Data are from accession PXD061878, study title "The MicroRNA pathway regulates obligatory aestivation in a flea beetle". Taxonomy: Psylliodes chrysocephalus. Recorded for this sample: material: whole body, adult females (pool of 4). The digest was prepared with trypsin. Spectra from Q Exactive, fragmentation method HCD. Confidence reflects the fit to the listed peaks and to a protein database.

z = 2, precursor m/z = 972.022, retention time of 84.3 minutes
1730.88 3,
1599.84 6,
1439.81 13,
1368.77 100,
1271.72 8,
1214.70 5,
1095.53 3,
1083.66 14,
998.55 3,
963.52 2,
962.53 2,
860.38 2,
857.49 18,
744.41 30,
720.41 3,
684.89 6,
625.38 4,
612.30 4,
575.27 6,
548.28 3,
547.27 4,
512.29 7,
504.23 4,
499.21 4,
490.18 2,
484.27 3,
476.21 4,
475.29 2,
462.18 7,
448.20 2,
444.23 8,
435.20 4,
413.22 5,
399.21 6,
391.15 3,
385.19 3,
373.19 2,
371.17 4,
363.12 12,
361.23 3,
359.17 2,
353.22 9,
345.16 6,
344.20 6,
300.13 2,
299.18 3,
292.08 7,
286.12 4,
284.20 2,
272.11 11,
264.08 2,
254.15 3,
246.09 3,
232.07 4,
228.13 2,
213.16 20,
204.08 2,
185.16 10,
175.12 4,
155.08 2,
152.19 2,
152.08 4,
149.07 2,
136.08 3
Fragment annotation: y1 at 175.12, y3 at 435.20, y4 at 548.28, y6 at 744.41, y7 at 857.49, y9 at 1083.66, y10 at 1214.70, y11 at 1271.72, y12 at 1368.77, y12(2+) at 684.89, y13 at 1439.81, y13(2+) at 720.41, y14 at 1599.84, y15 at 1730.88, b2 at 213.16, b3 at 344.20, b4 at 504.23, b5 at 575.27, b8 at 860.38, a2 at 185.16, a5 at 547.27, prec-NH3(2+) at 963.52, internal PG at 155.08, internal C(+57.02)A-CO at 204.08, internal C(+57.02)A at 232.07, internal MC(+57.02)-CO at 264.08, internal PGM at 286.12, internal MC(+57.02) at 292.08, internal MC(+57.02)A at 363.12, internal VMC(+57.02) at 391.15, internal PGML at 399.21, internal VMC(+57.02)A at 462.18, internal PGMLI at 512.29
Match: IVMC(+57.02)APGMLILPVIMER
ID confidence: secure, 99%
Mods: carbamidomethylation on C4
Chemical formula: C86H151N21O21S4
Calculated monoisotopic mass: 1942.0276 Da
Explained intensity: 74%
Backbone bonds with an ion: 12 of 16
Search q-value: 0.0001
Protein match: Sidoreflexin (PSYICH_LOCUS7714, A0A9P0CYQ5)
Protein positions: 231-247
Taxon: Psylliodes chrysocephalus
Order not shown by the fragments: I1-V2, P12-V13, M15-E16